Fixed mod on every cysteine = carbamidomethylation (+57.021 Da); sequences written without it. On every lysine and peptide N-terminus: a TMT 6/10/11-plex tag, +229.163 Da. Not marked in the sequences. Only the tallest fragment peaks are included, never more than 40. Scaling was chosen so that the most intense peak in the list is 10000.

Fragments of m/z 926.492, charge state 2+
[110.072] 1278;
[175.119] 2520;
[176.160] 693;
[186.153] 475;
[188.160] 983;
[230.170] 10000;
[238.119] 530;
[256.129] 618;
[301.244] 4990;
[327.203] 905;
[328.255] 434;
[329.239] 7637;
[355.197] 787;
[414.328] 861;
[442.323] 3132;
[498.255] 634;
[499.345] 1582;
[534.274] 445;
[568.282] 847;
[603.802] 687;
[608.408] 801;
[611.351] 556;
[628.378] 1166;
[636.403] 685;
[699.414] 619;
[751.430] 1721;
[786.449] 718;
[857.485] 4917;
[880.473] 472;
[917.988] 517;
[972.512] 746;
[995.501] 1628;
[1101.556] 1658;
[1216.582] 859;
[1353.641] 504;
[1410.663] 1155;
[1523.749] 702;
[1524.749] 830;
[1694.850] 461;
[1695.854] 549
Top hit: VIGHDEDASAPTGVVR
ID confidence: 99%
Close rivals: -
PTMs: only the fixed ones | Explained intensity: 91% | Bonds covered: 11 of 15 | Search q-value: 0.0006 | Residues the ladder does not order: P11-V15
Peak annotations:
110.072,imm H
175.119,y1
230.170,tag ion
238.119,internal SAP-H2O
256.129,internal SAP
301.244,a1
329.239,b1
355.197,internal PTGV
414.328,a2
442.323,b2
499.345,b3
568.282,b9-H2O(2+)
603.802,b10-H2O(2+)
608.408,a4
611.351,y6-NH3
628.378,y6
636.403,b4
699.414,y7
751.430,b5
786.449,y8
857.485,y9
880.473,b6
917.988,precursor-NH3(2+)
972.512,y10
995.501,b7
1101.556,y11
1216.582,y12
1353.641,y13
1410.663,y14
1523.749,y15
1524.749,y15 iso1

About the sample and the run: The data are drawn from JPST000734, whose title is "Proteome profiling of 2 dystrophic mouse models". The sample analysed here came from Mus musculus. Experimental condition: strain: C57BL/6 background; material: tibialis anterior muscle; health: mixed: healthy and Duchenne muscular dystrophy models; time: 16 weeks of age; multiplexed genotypes: wild type, mdx, mdx52 (3 mice each); fraction: IEF fraction 46. The digesting enzyme was trypsin. MS/MS on Q Exactive, fragmentation by HCD.